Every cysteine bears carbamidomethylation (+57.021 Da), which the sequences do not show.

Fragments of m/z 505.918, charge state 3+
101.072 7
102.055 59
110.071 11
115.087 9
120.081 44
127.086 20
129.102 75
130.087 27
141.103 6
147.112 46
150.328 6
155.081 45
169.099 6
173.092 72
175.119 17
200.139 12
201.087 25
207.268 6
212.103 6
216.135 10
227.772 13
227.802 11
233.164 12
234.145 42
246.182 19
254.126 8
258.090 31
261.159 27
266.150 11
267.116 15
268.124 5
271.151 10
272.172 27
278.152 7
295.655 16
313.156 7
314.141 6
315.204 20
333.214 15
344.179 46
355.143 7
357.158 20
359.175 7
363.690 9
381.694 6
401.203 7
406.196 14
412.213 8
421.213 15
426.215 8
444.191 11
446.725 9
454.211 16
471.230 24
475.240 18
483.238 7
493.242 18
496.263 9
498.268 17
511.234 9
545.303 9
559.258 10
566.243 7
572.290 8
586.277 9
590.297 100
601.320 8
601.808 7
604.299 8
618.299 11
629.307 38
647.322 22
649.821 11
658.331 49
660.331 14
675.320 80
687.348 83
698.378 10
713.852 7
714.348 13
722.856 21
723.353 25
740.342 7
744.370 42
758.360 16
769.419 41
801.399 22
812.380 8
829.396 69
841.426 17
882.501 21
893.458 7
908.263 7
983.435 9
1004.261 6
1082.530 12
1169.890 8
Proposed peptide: AENRFGPGPPCVSK (confident)
Cleavages seen: 12 of 13
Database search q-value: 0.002
Protein: Titin (Ttn, A2ASS6)
Interpreted peaks: 147.112 is y1, 234.145 is y2, 333.214 is y3, 493.242 is y4, 590.297 is y5, 295.655 is y5++, 687.348 is y6, 344.179 is y6++, 744.370 is y7, 841.426 is y8, 421.213 is y8++, 658.331 is y12++, 722.856 is y13++, 201.087 is b2, 471.230 is b4, 618.299 is b5, 675.320 is b6, 829.396 is b8, 129.102 is y1-H2O, 130.087 is y1-NH3, 216.135 is y2-H2O, 315.204 is y3-H2O, 475.240 is y4-H2O, 572.290 is y5-H2O, 412.213 is y8-H2O++, 649.821 is y12-NH3++, 713.852 is y13-H2O++, 714.348 is y13-NH3++, 454.211 is b4-NH3, 406.196 is b8-H2O++, 173.092 is a2, 647.322 is a6, 801.399 is a8, 127.086 is int GP-CO, 155.081 is int GP, 212.103 is int GPG, 258.090 is int PC, 271.151 is int NR, 355.143 is int PPC, 357.158 is int PCV, 444.191 is int PCVS, 102.055 is imm E, 120.081 is imm F, 723.353 is y13++ iso1

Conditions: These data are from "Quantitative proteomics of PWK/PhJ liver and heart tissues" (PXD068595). The biological material was derived from Mus musculus. Proteins were cut into peptides with trypsin. Setup: Orbitrap Exploris 480, HCD.